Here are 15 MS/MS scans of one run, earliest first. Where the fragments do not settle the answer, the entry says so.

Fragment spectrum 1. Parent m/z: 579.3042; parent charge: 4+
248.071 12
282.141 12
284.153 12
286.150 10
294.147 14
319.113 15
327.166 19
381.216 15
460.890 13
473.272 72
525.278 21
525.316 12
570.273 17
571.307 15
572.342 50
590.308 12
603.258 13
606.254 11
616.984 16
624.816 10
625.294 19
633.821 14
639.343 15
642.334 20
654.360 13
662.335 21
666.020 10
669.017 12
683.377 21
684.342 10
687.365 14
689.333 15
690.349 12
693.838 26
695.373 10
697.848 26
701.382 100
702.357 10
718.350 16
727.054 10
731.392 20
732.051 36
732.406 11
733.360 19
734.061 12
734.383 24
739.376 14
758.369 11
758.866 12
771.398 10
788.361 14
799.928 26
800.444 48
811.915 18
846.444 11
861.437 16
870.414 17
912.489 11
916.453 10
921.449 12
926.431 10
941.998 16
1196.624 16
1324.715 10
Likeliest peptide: C(pam)GSLGNIHHKPGGGQVEVKS(-h2o)EK
P(correct): 40%
Other possibilities: C(pam)GSLGNIHHKPGGGQVEVKSE(-h2o)K, 25%
Explained peaks, taking the likeliest candidate: y3-18 at 327.166, y4 at 473.272, y16^3 at 571.307, y5 at 572.342, y12-17^2 at 590.308, b6 at 603.258, y13-17^2 at 654.360, y19^3 at 666.020, y6-18 at 683.377, b14^2 at 693.838, y6 at 701.382, y14^2 at 731.392, y15^2 at 799.928, y7 at 800.444, b18^2 at 921.449, y18^2 at 941.998, y12 at 1196.624, y13 at 1324.715

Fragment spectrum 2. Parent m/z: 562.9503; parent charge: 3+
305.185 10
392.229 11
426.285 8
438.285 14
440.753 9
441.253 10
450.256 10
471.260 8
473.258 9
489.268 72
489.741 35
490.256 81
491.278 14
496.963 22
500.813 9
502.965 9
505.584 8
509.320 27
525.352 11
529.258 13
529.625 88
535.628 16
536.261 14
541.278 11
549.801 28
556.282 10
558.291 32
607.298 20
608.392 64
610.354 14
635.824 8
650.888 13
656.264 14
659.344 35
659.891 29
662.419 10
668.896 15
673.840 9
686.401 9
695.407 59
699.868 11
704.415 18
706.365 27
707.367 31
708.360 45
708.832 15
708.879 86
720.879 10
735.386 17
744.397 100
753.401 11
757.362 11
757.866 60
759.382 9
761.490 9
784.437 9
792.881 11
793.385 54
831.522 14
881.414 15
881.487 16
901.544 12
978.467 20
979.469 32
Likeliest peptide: no peptide assigned

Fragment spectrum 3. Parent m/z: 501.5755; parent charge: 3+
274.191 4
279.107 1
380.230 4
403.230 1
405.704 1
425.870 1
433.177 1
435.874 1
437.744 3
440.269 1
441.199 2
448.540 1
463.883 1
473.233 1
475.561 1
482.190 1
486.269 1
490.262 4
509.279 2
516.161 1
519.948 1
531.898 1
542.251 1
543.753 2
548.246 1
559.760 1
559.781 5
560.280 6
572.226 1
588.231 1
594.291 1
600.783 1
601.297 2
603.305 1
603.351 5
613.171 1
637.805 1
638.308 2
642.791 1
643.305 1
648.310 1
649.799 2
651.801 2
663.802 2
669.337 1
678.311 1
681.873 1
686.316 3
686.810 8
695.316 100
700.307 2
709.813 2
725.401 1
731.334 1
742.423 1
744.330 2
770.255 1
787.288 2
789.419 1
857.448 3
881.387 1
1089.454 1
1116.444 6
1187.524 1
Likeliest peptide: IDSS(-h2o)DEDRISEVR
P(correct): 70%
Other possibilities: IDS(-h2o)SDEDRISEVR, 15%
Explained peaks, taking the likeliest candidate: y2 at 274.191, y6^2 at 380.230, y3 at 403.230, y7^2 at 437.744, y12^3 at 463.883, y4-17 at 473.233, b5-18 at 482.190, int. RISE at 486.269, y4 at 490.262, y9^2 at 559.781, y9^2 M+1 at 560.280, y10^2 at 594.291, y5 at 603.351, y11^2 at 637.805, y11^2 M+1 at 638.308, y12-18^2 at 686.316, y12-17^2 at 686.810, y12^2 at 695.316, y6-17 at 742.423, y7-17 at 857.448

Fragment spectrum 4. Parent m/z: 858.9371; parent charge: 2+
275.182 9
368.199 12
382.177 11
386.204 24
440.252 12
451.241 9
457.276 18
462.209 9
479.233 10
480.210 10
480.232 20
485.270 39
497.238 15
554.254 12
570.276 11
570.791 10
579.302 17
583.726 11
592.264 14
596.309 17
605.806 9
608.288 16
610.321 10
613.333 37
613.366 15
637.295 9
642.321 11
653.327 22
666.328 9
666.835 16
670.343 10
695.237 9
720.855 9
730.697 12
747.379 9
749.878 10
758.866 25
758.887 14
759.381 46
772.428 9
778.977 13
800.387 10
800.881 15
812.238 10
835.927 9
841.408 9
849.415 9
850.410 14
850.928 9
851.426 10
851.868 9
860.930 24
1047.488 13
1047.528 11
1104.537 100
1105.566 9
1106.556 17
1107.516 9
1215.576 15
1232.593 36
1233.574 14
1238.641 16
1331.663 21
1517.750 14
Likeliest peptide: VTGQVQGPEDKVNSMK
P(correct): 90%
Explained peaks: b4-18 at 368.199, b4 at 386.204, a5 at 457.276, y4-17 at 462.209, y4 at 479.233, b5 at 485.270, b6-17 at 596.309, y11-17^2 at 608.288, b6 at 613.333, b7-17 at 653.327, y12^2 at 666.328, b7 at 670.343, y14-18^2 at 749.878, y14^2 at 758.866, y15-18^2 at 800.387, y15-17^2 at 800.881, parent-17^2 at 850.410, y9 at 1047.528, y10 at 1104.537, y11-17 at 1215.576, y11 at 1232.593, b12 at 1238.641, y12 at 1331.663

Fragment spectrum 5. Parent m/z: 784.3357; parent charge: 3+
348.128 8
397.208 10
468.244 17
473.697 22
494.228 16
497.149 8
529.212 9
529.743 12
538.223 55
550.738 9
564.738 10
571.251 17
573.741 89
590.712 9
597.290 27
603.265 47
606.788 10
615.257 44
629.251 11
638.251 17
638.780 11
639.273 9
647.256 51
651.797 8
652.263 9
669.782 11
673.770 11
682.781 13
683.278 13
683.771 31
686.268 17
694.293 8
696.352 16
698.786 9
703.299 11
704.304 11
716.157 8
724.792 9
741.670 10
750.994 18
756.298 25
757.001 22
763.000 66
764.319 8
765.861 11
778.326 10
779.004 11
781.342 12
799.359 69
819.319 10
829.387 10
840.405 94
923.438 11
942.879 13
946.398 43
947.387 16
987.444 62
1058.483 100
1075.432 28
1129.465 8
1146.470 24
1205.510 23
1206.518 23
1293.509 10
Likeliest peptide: ASSHSTDLM(ox)EAMAM(diox)GSVEASYK
P(correct): 55%
Other possibilities: ASSHSTDLM(ox)EAM(diox)AMGSVEASYK, 30%
Explained peaks, taking the likeliest candidate: y3 at 397.208, y4 at 468.244, b9^2 at 473.697, b10-18^2 at 529.212, b10^2 at 538.223, b11-18^2 at 564.738, b6 at 571.251, b11^2 at 573.741, y5 at 597.290, y11^2 at 603.265, y12^2 at 638.780, b12^2 at 639.273, b7 at 686.268, y13-18^2 at 694.293, y6 at 696.352, y13^2 at 703.299, b14^2 at 756.298, parent-64^3 at 763.000, parent-18^3 at 778.326, b8-18 at 781.342, b8 at 799.359, b16-18^2 at 819.319, y8 at 840.405, b9 at 946.398, b10 at 1075.432, b11 at 1146.470, y11 at 1205.510, y11 M+1 at 1206.518

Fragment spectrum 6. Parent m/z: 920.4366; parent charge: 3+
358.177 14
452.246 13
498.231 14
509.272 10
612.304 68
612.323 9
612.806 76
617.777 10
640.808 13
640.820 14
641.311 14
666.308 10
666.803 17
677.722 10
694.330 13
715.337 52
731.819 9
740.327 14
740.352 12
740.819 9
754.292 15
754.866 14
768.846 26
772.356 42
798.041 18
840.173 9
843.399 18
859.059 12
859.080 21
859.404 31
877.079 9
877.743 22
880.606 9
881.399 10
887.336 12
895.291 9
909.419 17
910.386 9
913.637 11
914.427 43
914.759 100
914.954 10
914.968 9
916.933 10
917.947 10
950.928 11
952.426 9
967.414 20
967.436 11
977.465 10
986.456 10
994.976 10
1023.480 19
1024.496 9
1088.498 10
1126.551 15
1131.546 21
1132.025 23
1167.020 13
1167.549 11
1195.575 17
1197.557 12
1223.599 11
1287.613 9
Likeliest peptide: QGPSGASGERGPP(ox)GPMGPP(ox)GLAGPP(ox)GESGR
P(correct): 30%
Explained peaks: y7^2 at 358.177, b6 at 498.231, int. PP(ox)GLAG at 509.272, y13^2 at 612.304, y13^2 M+1 at 612.806, b14-17^2 at 617.777, y14^2 at 640.820, b15-17^2 at 666.308, y7 at 715.337, b16-17^2 at 731.819, b16^2 at 740.327, b9-17 at 754.292, y16^2 at 754.866, b17^2 at 768.846, y8 at 772.356, y9 at 843.399, y29^3 at 877.743, b10-18 at 909.419, b10-17 at 910.386, parent-18^3 at 914.427, parent-17^3 at 914.759, y20^2 at 916.933, b11-17 at 967.414, y21-17^2 at 986.456, y21^2 at 994.976, y12 at 1126.551, y24^2 at 1131.546, y26^2 at 1195.575, y13 at 1223.599, y28^2 at 1287.613

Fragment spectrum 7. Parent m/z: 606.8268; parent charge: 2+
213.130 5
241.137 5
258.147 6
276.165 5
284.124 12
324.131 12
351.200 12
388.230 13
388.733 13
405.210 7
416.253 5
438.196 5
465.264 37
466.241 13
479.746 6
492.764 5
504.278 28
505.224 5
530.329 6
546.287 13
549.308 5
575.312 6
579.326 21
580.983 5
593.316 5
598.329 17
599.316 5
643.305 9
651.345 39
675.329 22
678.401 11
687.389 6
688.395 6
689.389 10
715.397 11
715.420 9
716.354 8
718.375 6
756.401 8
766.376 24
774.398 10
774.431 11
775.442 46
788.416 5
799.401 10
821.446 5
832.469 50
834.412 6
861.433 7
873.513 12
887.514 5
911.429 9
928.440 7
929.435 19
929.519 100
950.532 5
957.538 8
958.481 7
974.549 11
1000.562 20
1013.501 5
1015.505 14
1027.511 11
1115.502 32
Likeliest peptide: DPAPGPVLQYR
P(correct): 99%
Explained peaks: b3 at 284.124, y6^2 at 388.230, y6^2 M+1 at 388.733, b5 at 438.196, y8^2 at 465.264, y3 at 466.241, int. VLQY at 504.278, y10^2 at 549.308, y4 at 579.326, y5 at 678.401, y6 at 775.442, y7 at 832.469, y8 at 929.519, y9 at 1000.562

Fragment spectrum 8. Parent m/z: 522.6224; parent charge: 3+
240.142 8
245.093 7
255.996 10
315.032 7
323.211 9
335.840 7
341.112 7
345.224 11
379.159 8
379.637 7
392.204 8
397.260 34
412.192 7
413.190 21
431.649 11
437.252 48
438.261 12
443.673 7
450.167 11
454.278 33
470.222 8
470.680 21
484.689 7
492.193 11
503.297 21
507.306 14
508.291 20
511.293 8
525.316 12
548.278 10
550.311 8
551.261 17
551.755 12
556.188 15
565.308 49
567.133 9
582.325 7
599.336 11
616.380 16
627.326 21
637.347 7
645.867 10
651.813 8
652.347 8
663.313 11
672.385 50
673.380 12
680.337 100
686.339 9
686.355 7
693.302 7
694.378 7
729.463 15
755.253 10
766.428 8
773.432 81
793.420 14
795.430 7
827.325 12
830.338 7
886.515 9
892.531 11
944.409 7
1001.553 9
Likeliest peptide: QVLNQD(-h2o)LTFQHIK
P(correct): 25%
Explained peaks: b3-18 at 323.211, y3 at 397.260, b4-18 at 437.252, y4-18 at 507.306, y4-17 at 508.291, y4 at 525.316, b5-18 at 565.308, a6 at 652.347, b6-17 at 663.313, y5 at 672.385, b6 at 680.337, y6 at 773.432, b7 at 793.420, y7 at 886.515

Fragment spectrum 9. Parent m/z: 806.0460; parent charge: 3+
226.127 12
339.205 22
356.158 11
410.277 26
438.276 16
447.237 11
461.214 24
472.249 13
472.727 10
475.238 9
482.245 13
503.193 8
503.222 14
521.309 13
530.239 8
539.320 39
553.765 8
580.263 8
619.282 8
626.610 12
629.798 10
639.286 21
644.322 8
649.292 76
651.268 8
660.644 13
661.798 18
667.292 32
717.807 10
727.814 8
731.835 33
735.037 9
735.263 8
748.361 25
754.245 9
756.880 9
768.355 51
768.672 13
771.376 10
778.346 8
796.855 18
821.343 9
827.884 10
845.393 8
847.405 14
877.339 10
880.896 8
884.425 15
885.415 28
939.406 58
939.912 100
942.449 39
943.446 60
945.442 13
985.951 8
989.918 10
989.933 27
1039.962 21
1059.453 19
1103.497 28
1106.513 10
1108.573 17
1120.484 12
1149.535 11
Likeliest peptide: IPQVTPADSGEYVC(pam)HVSN(deam)GAGSR
P(correct): 85%
Explained peaks: b3 at 339.205, a4 at 410.277, b4 at 438.276, y5 at 447.237, b5-18 at 521.309, y10^2 at 530.239, b5 at 539.320, y7 at 649.292, y8 at 748.361, y22^3 at 768.355, b16^2 at 884.425, y9 at 885.415, y18^2 at 939.406, y18^2 M+1 at 939.912, y19^2 at 989.933, y10 at 1059.453, y21^2 at 1103.497

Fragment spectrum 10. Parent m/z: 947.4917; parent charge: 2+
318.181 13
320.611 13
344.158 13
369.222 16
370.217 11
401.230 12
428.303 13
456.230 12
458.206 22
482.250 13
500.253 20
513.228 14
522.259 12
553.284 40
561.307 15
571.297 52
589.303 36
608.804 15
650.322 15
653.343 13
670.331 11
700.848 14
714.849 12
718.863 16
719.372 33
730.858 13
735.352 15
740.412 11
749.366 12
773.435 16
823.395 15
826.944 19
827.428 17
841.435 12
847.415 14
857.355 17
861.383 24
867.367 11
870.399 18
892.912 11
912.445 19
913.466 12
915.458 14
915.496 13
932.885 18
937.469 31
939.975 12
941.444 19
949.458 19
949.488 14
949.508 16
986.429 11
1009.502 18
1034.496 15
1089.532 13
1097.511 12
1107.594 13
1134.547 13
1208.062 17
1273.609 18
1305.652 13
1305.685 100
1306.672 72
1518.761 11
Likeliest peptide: LTATAMPTVATSVQSPYR
P(correct): 60%
Explained peaks: y4 at 522.259, a6 at 561.307, b6-18 at 571.297, b6 at 589.303, y5 at 650.322, y12^2 at 653.343, y13^2 at 718.863, y8 at 937.469, y10 at 1107.594, y12 at 1305.685

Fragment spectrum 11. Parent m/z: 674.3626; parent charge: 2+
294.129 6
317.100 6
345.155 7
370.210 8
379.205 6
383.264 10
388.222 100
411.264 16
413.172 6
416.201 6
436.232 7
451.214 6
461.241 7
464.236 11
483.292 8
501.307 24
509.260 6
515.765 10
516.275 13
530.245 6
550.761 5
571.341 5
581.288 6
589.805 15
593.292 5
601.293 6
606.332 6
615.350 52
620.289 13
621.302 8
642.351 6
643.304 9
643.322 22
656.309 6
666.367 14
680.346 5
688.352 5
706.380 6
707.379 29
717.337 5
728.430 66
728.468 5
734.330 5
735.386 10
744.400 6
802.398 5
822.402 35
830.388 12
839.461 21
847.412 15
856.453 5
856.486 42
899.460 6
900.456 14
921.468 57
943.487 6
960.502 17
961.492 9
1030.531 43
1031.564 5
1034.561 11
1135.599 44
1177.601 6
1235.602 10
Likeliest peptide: LGFC(pam)QLNLPSGK
P(correct): 99%
Explained peaks: y4-18 at 370.210, y4 at 388.222, y5-18 at 483.292, y5 at 501.307, y9^2 at 515.765, y6 at 615.350, b5 at 620.289, y7 at 728.430, b7-17 at 830.388, y8-17 at 839.461, b7 at 847.412, y8 at 856.486, b8-17 at 943.487, b8 at 960.502, y9 at 1030.531, y10 at 1177.601

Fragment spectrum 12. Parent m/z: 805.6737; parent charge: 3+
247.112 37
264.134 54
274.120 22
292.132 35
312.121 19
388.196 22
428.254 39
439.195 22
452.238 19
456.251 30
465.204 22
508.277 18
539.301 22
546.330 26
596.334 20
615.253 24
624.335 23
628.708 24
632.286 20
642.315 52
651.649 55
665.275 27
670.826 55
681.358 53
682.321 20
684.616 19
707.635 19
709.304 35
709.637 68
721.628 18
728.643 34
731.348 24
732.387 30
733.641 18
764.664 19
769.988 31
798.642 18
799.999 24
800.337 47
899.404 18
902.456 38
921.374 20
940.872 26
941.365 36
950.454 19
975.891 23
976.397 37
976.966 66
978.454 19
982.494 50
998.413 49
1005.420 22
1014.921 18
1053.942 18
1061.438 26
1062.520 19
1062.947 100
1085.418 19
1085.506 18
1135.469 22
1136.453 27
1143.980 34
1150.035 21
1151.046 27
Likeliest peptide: QYPWGVVQVENENHC(pam)DFVK + an iron(III) ion in place of three protons (+52.911 Da) (site open)
P(correct): 40%
Explained peaks: a2 at 264.134, b2-18 at 274.120, b2 at 292.132, y4 at 508.277, b5-17 at 615.253, b5 at 632.286, y5 at 682.321, b6 at 731.348, parent-17^3 at 799.999, parent-17^3 M+1 at 800.337, y16-17^2 at 1005.420, y17-17^2 at 1053.942, b17^2 at 1085.418, y18-17^2 at 1135.469, y18^2 at 1143.980

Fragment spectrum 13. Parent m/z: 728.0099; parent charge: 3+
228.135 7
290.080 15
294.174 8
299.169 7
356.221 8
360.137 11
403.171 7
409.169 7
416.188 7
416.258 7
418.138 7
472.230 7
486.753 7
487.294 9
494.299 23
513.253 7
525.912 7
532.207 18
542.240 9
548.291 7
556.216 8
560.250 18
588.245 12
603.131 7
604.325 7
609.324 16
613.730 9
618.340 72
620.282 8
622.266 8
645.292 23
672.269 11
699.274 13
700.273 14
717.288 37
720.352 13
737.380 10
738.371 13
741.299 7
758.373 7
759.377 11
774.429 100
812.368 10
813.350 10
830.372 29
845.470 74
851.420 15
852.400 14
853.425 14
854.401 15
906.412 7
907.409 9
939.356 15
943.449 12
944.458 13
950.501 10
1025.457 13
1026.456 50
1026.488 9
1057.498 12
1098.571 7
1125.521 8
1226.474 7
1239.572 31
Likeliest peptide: GQC(pam)DLELINVC(pam)NEN(deam)SLFK
P(correct): 98%
Explained peaks: int. LEL at 356.221, b3 at 360.137, int. QC(pam)D at 418.138, y4 at 494.299, int. C(pam)DLE at 532.207, a5 at 560.250, b5 at 588.245, y5 at 609.324, y10^2 at 620.282, b6-18 at 699.274, b6-17 at 700.273, b6 at 717.288, y6-18 at 720.352, y6 at 738.371, b7-18 at 812.368, b7-17 at 813.350, b7 at 830.372, y7 at 852.400, b8 at 943.449, b8 M+1 at 944.458, y8 at 1026.456, b9 at 1057.498, y9 at 1125.521, y10 at 1239.572

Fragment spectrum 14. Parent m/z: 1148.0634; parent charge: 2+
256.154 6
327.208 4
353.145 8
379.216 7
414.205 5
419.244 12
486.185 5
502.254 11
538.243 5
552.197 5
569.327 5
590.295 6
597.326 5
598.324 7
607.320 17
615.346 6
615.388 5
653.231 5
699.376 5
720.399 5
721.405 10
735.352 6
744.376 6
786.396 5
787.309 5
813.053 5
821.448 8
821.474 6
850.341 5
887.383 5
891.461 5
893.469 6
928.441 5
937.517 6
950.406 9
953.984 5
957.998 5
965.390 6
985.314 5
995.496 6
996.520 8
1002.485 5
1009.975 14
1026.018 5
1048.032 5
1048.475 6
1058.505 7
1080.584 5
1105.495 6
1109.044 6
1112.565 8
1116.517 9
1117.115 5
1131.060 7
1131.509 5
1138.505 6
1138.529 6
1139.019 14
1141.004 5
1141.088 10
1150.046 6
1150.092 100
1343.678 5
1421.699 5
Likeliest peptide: EATSILEEN(deam)QALC(pam)TITSFPR
P(correct): 55%
Other possibilities: EATSILEENQ(deam)ALC(pam)TITSFPR, 25%; EATSILEENQALC(pam)TITSFPR selected as M+1, 10%
Explained peaks, taking the likeliest candidate: y3 at 419.244, b5 at 502.254, y5-17 at 590.295, b6-18 at 597.326, y5 at 607.320, b6 at 615.346, y6 at 720.399, b7 at 744.376, y7 at 821.448, y16^2 at 953.984, y8 at 995.496, y18^2 at 1048.032, b10 at 1116.517

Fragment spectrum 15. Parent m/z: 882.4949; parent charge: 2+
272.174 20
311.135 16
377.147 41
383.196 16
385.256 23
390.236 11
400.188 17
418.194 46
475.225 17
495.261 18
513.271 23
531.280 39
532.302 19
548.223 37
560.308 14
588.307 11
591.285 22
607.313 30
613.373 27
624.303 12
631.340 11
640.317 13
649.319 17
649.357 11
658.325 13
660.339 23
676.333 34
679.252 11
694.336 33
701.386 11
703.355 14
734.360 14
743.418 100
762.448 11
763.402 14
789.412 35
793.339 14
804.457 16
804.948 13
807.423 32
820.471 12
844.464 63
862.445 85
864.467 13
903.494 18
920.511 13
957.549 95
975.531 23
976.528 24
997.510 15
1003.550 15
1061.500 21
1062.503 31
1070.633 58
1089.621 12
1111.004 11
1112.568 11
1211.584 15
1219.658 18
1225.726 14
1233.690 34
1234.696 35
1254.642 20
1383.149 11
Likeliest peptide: SATSALYILTPFNPLR
P(correct): 90%
Explained peaks: y3 at 385.256, int. LYI at 390.236, b5-18 at 400.188, b5 at 418.194, b6-18 at 513.271, b6 at 531.280, b7-18 at 676.333, b7 at 694.336, y6 at 743.418, b8-18 at 789.412, b8 at 807.423, y7 at 844.464, b9 at 920.511, y8 at 957.549, b10-18 at 1003.550, y9 at 1070.633, y10 at 1233.690, y10 M+1 at 1234.696

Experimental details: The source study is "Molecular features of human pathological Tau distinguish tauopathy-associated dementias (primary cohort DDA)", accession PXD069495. The sample originates from Homo sapiens. Cortex homogenised, sarkosyl-insoluble fraction isolated by ultracentrifugation, FASP trypsin digestion with acrylamide alkylation, C18 desalting; nanoElute C18 90 min gradient on timsTOF Pro in DDA-PASEF mode. Sample details: material: cerebral cortex; clinical group: Alzheimer disease; extract: sarkosyl-insoluble fraction. Peptides were produced with trypsin as the protease. The spectra were recorded on timsTOF Pro.